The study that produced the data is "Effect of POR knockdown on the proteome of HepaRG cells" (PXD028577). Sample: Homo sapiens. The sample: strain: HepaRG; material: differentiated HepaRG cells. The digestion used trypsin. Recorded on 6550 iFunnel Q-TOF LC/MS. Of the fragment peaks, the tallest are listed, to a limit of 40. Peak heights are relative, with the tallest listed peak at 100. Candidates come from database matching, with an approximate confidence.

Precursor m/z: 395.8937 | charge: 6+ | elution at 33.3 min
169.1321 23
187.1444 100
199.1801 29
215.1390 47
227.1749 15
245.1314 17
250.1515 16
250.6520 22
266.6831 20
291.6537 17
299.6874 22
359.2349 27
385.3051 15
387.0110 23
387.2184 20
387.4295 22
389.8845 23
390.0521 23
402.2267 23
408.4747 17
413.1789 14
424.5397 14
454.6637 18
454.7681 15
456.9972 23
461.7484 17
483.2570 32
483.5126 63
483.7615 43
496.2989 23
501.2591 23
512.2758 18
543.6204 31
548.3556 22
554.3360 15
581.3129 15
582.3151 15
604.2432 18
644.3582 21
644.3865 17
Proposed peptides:
#1 TLLISTLHRPMDLHVFHALR (90%)
Elemental formula: C108H176N32O26S | Matched intensity: 25% | Bond coverage: 5 of 19 | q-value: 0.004 | Observed mass: 2369.319 Da | Residues whose order the peaks leave open: T1-L2, L3-T6, H8-F16, A18-R20
Peaks accounted for: 359.2349 y3 | 496.2989 y4 | 543.6204 y13+++ | 581.3129 y14+++ | 215.1390 b2 | 187.1444 a2